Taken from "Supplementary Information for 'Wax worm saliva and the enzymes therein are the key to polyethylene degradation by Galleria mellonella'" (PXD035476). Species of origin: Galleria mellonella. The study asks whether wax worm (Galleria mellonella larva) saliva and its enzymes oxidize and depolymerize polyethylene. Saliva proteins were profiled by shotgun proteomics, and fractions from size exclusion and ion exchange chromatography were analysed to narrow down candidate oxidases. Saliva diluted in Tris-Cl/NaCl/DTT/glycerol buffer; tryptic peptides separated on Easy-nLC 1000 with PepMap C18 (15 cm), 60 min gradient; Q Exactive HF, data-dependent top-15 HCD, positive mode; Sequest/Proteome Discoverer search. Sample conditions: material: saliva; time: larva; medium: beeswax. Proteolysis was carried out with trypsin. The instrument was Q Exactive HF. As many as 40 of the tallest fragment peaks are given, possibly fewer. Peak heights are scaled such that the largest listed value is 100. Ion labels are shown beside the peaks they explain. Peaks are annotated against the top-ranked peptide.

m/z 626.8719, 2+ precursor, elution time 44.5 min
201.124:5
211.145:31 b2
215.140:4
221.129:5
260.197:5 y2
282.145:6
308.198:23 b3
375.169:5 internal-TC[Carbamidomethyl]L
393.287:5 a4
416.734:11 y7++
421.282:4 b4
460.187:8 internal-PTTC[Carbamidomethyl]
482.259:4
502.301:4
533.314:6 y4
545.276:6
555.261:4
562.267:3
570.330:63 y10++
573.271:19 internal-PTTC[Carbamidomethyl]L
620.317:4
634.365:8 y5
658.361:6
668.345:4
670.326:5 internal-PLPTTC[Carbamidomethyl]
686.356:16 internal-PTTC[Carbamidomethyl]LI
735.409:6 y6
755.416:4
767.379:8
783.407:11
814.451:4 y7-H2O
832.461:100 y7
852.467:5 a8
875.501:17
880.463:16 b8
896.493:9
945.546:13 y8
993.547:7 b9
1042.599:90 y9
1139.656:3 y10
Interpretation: LPPLPTTC[Carbamidomethyl]LIK (99%)
Elemental formula: C58H101N13O15S; Theoretical neutral mass: 1251.7261 Da; Precursor mass error: +2.5 ppm; Matched intensity: 81%